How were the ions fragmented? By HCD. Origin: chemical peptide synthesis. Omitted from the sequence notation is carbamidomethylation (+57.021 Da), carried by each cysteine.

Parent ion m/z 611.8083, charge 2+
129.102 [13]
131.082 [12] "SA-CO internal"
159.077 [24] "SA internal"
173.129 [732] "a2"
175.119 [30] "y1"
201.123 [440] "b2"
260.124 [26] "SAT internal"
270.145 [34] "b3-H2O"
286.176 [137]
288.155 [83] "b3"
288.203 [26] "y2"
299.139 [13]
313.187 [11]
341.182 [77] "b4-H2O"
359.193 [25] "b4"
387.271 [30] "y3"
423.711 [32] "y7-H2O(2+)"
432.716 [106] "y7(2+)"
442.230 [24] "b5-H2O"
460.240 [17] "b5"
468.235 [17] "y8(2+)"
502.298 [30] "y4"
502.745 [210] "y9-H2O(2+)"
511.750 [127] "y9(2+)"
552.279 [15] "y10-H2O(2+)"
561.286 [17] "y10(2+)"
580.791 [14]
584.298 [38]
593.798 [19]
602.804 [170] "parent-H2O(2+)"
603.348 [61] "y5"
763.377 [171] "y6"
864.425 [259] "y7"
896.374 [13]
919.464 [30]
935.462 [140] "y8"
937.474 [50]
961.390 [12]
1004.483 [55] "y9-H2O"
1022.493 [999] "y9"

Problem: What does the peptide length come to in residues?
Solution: A total of 11 residues.

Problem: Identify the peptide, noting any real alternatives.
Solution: TVSATCTDVLR (99%)